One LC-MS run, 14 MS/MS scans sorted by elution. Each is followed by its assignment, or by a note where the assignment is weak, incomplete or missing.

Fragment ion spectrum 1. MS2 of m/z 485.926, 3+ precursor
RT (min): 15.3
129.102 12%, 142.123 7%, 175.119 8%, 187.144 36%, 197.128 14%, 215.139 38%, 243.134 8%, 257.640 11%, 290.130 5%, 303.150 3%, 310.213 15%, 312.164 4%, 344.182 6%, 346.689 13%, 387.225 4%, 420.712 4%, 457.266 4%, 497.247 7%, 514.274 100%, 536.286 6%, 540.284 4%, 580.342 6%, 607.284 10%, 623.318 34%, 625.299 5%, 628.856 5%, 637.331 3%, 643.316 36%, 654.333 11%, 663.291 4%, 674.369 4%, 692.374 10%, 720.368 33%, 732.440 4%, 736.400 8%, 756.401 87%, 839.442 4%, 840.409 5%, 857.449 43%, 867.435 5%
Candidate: TFRDSLISSC(pam)KK (40%)
Assigned peaks: y1-H2O (129.102), y5²⁺ (312.164), y4 (536.286), b5 (607.284), y5 (623.318), a6 (692.374), b6 (720.368), y6 (736.400)

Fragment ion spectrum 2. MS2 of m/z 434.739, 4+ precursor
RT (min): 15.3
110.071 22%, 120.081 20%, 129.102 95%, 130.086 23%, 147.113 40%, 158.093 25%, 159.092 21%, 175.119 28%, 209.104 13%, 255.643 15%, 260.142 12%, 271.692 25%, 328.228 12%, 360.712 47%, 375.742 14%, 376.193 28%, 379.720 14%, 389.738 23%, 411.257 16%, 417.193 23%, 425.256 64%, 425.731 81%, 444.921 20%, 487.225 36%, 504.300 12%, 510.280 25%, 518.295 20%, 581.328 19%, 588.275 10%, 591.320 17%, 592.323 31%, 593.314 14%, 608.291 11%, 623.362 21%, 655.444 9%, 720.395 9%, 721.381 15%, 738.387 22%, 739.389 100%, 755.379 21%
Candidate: RKTAIAHAWLTE(-h2o)GSGR (30%); or RKTAIAHAWLT(-h2o)EGSGR (5%)
Assigned peaks (first sequence): immonium H (110.071), y1-NH3 (158.093), immonium W (159.092), y1 (175.119), y4 (376.193), b7²⁺ (389.738), b8²⁺ (425.256), y5 (487.225), b9²⁺ (518.295), y6 (588.275)

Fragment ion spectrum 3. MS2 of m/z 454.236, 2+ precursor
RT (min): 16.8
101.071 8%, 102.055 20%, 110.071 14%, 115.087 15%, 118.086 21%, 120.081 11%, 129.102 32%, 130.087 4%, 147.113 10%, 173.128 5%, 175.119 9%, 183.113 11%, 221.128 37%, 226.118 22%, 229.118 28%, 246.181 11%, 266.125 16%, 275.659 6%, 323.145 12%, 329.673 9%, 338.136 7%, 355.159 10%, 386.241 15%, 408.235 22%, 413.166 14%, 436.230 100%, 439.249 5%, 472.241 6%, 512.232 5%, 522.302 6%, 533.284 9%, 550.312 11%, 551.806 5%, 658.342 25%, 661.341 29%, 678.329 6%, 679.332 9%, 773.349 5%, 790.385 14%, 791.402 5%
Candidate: TFPAEDVK with an M+1 precursor (70%)
Assigned peaks: immonium E (102.055), immonium F (120.081), y1-H2O (129.102), y1-NH3 (130.087), y1 (147.113), a2 (221.128), y2 (246.181), y6²⁺ (329.673), y4-H2O (472.241), y6 (658.342)

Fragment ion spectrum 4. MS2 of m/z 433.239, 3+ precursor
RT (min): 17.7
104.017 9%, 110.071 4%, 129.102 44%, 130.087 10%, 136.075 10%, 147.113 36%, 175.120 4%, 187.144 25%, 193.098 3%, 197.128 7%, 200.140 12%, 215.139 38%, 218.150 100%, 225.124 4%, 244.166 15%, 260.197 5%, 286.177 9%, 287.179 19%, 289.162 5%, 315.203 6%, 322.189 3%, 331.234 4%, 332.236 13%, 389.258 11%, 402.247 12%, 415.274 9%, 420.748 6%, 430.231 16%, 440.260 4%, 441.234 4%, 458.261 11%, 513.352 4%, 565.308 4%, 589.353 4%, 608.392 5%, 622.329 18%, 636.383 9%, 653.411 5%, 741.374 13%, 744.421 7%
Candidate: KITDVDT(-h2o)LDAPK (70%); or KITDVD(-h2o)TLDAPK (20%)
Assigned peaks (first sequence): y1-H2O (129.102), y1-NH3 (130.087), y1 (147.113), y2 (244.166), y3 (315.203), y4 (430.231), b4-NH3 (441.234), b4 (458.261), y7 (741.374)

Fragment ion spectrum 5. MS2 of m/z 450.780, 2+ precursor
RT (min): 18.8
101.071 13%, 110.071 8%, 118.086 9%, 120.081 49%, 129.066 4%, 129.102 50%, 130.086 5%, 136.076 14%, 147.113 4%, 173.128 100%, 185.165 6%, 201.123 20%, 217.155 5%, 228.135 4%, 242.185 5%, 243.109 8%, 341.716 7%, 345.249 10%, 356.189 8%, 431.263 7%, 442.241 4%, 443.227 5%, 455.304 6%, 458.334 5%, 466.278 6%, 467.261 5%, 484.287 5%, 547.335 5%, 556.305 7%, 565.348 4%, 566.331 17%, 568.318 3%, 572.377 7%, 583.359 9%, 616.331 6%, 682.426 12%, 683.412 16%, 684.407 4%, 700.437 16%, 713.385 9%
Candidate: TVQNLKVV (99%)
Molecular formula: C40H73N11O12
Intensity explained: 49%
Residues whose order the peaks leave open: T1-V2
Assigned peaks: immonium Q (101.071), y1 (118.086), a2 (173.128), b2 (201.123), y2 (217.155), int. VQ (228.135), int. LK (242.185), int. QN (243.109), y3 (345.249), b4 (443.227), y4 (458.334), int. QNLK (484.287), b5 (556.305), y5 (572.377), y6-NH3 (683.412), b6 (684.407), y6 (700.437)

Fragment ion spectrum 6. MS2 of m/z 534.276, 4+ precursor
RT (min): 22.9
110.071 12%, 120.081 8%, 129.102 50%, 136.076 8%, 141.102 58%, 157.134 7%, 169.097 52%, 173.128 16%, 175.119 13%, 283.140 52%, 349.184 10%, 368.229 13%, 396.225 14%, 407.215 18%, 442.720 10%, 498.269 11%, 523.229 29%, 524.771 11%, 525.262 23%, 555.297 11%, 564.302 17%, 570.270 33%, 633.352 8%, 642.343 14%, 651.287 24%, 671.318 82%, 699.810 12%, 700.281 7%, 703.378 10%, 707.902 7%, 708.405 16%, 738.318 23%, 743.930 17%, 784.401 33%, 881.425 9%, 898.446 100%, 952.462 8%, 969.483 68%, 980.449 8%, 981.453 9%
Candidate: GVPLTHHNLLSNISQC(pam)SSR (40%)
Assigned peaks: immonium H (110.071), a2 (129.102), y1 (175.119), y3 (349.184), y4 (523.229), b12²⁺ (642.343), y5 (651.287), y6 (738.318)

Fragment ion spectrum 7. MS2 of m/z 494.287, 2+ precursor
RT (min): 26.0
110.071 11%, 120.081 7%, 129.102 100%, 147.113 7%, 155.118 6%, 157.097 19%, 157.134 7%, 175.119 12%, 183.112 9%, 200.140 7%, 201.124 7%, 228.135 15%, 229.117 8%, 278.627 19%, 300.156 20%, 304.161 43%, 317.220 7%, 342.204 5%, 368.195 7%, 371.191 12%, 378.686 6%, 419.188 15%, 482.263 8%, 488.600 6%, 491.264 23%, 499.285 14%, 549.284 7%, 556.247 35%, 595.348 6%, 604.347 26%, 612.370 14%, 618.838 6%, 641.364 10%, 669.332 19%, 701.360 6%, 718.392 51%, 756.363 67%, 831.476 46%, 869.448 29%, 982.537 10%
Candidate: GVLNIC(pam)AVK (75%)
Assigned peaks: a2 (129.102), y1 (147.113), b2 (157.097), y3 (317.220), y4 (491.264), y5 (604.347), y6-NH3 (701.360), y6 (718.392), y7 (831.476)

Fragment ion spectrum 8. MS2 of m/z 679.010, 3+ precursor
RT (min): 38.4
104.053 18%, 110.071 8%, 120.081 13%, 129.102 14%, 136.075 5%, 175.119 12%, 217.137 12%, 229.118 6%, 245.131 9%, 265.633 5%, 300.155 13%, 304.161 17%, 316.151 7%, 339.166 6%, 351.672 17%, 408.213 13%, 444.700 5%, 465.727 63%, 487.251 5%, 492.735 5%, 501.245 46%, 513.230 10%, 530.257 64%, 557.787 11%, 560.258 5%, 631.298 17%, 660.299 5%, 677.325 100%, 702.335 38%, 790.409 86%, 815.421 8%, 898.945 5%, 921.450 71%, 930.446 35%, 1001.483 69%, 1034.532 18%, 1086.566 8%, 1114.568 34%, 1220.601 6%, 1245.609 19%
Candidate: C(pam)RTQAALDALMIFPEER (70%)
Assigned peaks: immonium M (104.053), immonium F (120.081), y1 (175.119), int. LM-CO (217.137), int. LD (229.118), int. LM (245.131), y4²⁺ (265.633), int. ALD (300.155), y2 (304.161), b5²⁺ (316.151), y5²⁺ (339.166), b6²⁺ (351.672), b7²⁺ (408.213), b8²⁺ (465.727), b9-NH3²⁺ (492.735), b9²⁺ (501.245), y4-NH3 (513.230), y4 (530.257), b10²⁺ (557.787), b4 (560.258), b5 (631.298), y5-NH3 (660.299), y5 (677.325), b6 (702.335), y6 (790.409), b7 (815.421), y7 (921.450), b8 (930.446), b9 (1001.483), y8 (1034.532), a10 (1086.566), b10 (1114.568), y10 (1220.601), b11 (1245.609)

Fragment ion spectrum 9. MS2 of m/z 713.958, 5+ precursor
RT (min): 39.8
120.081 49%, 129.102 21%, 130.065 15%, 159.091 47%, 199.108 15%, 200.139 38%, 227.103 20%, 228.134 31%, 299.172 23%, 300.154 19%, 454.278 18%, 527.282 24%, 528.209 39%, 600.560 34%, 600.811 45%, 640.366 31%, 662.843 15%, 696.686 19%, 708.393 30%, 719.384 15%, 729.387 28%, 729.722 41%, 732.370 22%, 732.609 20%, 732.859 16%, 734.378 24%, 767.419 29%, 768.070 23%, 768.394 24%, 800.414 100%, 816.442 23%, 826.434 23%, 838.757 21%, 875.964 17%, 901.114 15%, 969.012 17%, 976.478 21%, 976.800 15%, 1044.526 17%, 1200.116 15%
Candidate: NLALDLPEWDPTLCIQCGKC(pam)TAVCPHAVIRSK (30%)
Assigned peaks: y1-H2O (129.102), immonium W (159.091), int. PT (199.108), a2 (200.139), int. PE (227.103), b2 (228.134), b3 (299.172), int. ALD (300.154), y8²⁺ (454.278), b5 (527.282), int. PEWD (528.209), b6 (640.366), y19³⁺ (696.686), y13-H2O²⁺ (719.384), y20³⁺ (734.378), y21³⁺ (768.070), y22³⁺ (800.414), y23³⁺ (838.757), y19²⁺ (1044.526), y22²⁺ (1200.116)

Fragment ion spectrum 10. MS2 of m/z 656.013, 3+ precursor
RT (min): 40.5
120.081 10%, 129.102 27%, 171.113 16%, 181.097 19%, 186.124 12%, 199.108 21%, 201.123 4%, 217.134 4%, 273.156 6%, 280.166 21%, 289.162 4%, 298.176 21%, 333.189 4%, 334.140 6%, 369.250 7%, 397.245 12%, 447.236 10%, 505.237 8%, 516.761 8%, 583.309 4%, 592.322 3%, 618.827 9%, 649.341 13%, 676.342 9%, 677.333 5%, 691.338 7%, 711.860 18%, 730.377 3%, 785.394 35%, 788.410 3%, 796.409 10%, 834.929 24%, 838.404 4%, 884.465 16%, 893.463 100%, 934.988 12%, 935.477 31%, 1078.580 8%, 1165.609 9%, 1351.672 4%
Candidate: PTVVFADASGKPFGGFVGGR (99%)
Molecular formula: C91H136N24O25
Intensity explained: 82%
Residues whose order the peaks leave open: G10-K11, G15-V17, G18-R20
Assigned peaks: immonium F (120.081), a2 (171.113), b2-H2O (181.097), int. GK (186.124), b2 (199.108), int. TV (201.123), int. SGK (273.156), b3-H2O (280.166), y3 (289.162), b3 (298.176), int. FAD (334.140), a4 (369.250), b4 (397.245), y9²⁺ (447.236), y12²⁺ (583.309), y6 (592.322), y13²⁺ (618.827), y7 (649.341), y14²⁺ (676.342), y15²⁺ (711.860), b7 (730.377), y16²⁺ (785.394), y8 (796.409), y17²⁺ (834.929), y18²⁺ (884.465), y9 (893.463), y19²⁺ (934.988), y11 (1078.580), y12 (1165.609), y14 (1351.672)

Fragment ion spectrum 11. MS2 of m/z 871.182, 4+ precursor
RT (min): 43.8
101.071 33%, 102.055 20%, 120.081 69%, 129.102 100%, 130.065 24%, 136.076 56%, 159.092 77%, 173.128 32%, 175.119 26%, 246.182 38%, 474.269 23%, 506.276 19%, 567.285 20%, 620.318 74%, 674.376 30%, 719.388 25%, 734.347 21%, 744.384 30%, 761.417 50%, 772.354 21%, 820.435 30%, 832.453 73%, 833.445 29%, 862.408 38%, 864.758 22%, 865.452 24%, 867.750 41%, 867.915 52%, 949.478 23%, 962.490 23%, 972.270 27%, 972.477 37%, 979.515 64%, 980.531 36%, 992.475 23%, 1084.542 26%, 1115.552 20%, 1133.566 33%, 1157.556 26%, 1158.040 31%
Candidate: KFDEYQKLIEENAGQFSDNGWFASTVAEVR with an M+3 precursor (30%); or KFDEYQKLIEENAGQFSDN(deam)GWFASTVAEVR with an M+2 precursor (20%); or KFDEYQKLIEEN(deam)AGQFSDNGWFASTVAEVR with an M+2 precursor (5%)
Assigned peaks (first sequence): immonium Q (101.071), immonium E (102.055), immonium F (120.081), immonium Y (136.076), immonium W (159.092), y1 (175.119), y4 (474.269), y6 (674.376), y7-NH3 (744.384), y7 (761.417), y8 (832.453), y9-NH3 (962.490), y9 (979.515), b20²⁺ (1157.556)

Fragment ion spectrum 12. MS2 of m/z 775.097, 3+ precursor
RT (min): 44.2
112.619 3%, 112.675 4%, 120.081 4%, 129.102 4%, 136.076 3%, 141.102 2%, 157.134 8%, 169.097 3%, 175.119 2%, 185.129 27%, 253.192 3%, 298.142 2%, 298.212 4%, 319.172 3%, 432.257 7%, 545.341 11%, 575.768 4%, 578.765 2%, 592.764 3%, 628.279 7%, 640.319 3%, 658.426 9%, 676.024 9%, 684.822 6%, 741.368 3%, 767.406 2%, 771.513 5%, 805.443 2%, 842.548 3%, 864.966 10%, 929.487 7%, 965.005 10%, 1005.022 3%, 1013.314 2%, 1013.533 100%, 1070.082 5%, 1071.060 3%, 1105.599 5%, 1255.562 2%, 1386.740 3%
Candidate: IAIPAEWRPSEGC(pam)ALLLLSGR (70%)
Assigned peaks: int. PA-CO (141.102), a2 (157.134), int. PA (169.097), y1 (175.119), b2 (185.129), int. PAE (298.142), b3 (298.212), y3 (319.172), y4 (432.257), y5 (545.341), int. PAEWR (640.319), y6 (658.426), y18³⁺ (676.024), b13²⁺ (741.368), y7 (771.513), y8 (842.548), y15²⁺ (864.966), y16²⁺ (929.487), y17²⁺ (965.005), y18-NH3²⁺ (1005.022), y18²⁺ (1013.533), y19²⁺ (1070.082), y20²⁺ (1105.599), y13 (1386.740)

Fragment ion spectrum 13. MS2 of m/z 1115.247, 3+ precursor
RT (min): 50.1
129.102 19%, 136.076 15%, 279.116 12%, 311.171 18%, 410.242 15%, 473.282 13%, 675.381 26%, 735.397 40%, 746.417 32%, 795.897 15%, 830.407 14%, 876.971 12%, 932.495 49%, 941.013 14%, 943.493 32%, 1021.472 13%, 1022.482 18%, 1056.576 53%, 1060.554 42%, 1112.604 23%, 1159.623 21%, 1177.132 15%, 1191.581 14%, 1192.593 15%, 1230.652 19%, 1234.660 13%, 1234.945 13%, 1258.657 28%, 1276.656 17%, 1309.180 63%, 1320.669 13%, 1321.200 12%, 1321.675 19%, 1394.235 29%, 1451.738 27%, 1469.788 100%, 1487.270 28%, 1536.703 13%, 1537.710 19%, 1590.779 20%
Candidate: KLADVCEALIGYGQEPSVPAAAVQWATTGIQR with an M+1 precursor (90%)
Molecular formula: C148H236N40O46S
Intensity explained: 60%
Residues whose order the peaks leave open: K1-A8, G11-Y12, G13-E15, P16-V18, P19-A21, G29-R32
Assigned peaks: immonium Y (136.076), int. PAAA (311.171), b4-H2O (410.242), y4 (473.282), y6 (675.381), y14²⁺ (735.397), y7 (746.417), b15²⁺ (795.897), b8 (830.407), y17²⁺ (876.971), y8 (932.495), b9 (943.493), b10 (1056.576), y9 (1060.554), y10 (1159.623), y11 (1230.652), b12-H2O (1258.657), b12 (1276.656), y14 (1469.788), b15 (1590.779)

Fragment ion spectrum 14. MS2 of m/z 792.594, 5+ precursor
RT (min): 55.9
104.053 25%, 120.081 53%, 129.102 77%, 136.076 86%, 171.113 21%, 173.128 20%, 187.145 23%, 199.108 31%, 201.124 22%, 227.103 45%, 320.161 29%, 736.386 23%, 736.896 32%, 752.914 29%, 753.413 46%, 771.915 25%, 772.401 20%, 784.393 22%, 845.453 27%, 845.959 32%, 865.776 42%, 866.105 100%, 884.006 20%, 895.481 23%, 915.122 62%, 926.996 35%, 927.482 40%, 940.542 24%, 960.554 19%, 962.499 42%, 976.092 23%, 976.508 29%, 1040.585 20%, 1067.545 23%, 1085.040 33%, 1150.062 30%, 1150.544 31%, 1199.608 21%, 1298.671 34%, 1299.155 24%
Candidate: GVYFLADTGVNPEPTVENMAYFAVETAKMARHMLGK with an M+1 precursor (45%); or GVYFLADTGVN(deam)PEPTVENMAYFAVETAKMARHMLGK (5%); or GVYFLADTGVNPEPTVEN(deam)MAYFAVETAKMARHMLGK (5%)
Assigned peaks (first sequence): immonium M (104.053), immonium F (120.081), a2 (129.102), immonium Y (136.076), b3 (320.161), y13²⁺ (736.386), y14²⁺ (771.915), y15²⁺ (845.453), y15²⁺ M+1 (845.959), y23³⁺ (865.776), y23³⁺ M+1 (866.105), y16²⁺ (926.996), y17²⁺ (962.499), y19²⁺ (1085.040)

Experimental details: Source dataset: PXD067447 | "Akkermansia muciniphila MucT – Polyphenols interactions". The sample derives from Akkermansia muciniphila ATCC BAA-835. Recorded for this sample: strain: MucT (ATCC BAA-835); material: cells; medium: basal medium; treatment: vehicle control; time: 12 h. Digestion: trypsin. How were the spectra acquired? On Orbitrap Exploris 480, using HCD.